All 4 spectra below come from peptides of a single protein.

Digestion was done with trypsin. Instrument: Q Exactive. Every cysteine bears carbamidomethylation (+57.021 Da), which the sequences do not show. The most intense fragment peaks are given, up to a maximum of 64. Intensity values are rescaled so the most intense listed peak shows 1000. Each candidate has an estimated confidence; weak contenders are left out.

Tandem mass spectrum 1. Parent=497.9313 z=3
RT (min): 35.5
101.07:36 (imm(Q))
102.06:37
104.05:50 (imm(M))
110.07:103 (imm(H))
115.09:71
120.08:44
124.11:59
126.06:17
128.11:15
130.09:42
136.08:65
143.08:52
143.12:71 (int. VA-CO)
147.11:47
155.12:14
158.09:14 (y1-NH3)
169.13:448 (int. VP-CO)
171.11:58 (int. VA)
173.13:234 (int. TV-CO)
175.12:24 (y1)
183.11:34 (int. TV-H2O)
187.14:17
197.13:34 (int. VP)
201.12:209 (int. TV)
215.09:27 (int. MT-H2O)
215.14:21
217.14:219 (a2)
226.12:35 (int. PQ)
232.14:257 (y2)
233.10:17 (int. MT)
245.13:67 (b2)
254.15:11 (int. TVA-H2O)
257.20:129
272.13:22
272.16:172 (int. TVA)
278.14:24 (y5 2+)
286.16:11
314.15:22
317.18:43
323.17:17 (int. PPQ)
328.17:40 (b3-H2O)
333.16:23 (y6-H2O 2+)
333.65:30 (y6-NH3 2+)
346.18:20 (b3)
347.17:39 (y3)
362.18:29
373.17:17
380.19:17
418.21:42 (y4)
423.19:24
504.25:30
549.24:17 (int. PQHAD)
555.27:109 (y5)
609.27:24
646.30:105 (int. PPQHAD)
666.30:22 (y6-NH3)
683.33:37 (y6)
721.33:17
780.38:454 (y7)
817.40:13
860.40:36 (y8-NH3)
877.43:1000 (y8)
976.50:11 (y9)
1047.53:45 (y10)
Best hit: LMTVAVPPQHADGR (99%)

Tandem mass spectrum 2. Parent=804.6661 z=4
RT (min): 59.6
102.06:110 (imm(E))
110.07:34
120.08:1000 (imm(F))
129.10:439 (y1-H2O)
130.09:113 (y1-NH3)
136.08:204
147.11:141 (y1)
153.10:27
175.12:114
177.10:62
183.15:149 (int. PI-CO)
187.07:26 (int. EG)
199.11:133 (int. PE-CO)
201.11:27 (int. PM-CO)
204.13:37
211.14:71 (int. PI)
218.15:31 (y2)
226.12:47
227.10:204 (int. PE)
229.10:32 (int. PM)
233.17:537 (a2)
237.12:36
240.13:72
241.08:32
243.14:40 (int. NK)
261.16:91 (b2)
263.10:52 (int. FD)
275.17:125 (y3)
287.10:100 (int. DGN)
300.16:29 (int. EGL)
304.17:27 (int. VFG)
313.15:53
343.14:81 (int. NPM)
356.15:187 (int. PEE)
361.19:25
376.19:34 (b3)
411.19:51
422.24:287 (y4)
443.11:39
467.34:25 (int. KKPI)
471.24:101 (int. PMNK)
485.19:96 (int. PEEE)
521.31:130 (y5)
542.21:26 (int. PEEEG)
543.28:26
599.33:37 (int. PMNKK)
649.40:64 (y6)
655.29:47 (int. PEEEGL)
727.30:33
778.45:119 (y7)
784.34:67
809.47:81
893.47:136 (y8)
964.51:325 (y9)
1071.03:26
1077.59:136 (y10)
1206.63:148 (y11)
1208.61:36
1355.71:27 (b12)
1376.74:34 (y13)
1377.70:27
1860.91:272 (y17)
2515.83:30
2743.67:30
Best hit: LFDGNPMNKKPIPEEEGLELADEKVFGAK (99%)

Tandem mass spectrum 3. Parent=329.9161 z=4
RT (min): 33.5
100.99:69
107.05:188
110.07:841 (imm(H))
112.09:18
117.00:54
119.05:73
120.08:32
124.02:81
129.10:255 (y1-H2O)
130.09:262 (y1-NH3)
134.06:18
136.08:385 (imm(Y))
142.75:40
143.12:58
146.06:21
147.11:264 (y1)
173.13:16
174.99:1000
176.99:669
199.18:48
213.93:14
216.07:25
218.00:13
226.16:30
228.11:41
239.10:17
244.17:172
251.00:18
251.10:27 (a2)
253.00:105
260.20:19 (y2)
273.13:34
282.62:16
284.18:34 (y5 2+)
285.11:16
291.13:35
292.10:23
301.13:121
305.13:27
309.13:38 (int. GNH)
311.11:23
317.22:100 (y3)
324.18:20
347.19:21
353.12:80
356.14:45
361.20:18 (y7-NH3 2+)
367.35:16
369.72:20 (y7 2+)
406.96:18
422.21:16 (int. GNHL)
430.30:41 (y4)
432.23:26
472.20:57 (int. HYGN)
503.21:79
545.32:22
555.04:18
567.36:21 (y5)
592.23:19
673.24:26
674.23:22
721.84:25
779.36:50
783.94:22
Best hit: DYHYGNHLGLK (99%)

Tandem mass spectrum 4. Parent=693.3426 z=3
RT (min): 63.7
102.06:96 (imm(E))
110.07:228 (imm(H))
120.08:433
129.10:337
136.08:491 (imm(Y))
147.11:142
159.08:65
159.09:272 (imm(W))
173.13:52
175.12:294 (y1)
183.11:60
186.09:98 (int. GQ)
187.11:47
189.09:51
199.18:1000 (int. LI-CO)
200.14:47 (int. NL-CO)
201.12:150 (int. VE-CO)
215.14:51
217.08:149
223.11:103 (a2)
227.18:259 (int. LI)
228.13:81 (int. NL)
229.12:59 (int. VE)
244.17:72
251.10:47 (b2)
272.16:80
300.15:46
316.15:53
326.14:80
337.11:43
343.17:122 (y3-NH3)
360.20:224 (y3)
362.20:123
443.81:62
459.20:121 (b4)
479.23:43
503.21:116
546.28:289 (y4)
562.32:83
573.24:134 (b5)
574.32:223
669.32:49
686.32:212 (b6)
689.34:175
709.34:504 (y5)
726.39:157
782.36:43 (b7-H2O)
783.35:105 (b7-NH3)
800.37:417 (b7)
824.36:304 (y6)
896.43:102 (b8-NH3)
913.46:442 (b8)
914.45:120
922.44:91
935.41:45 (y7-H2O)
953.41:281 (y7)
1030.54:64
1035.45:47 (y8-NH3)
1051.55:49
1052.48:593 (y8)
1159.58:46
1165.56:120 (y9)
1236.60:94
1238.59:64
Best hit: SYAHNLNLIVEDYWGQR (99%)

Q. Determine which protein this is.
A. Flagellar filament outer layer protein FlaA (FUT82_03555, A0A0B7GZY4, Treponema phagedenis).

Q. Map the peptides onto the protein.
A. LFDGNPMNKKPIPEEEGLELADEKVFGAK (81-109), SYAHNLNLIVEDYWGQR (145-161), LMTVAVPPQHADGR (176-189), DYHYGNHLGLK (196-206).

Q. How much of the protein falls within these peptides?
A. They account for 71 of the protein's 251 residues (28%).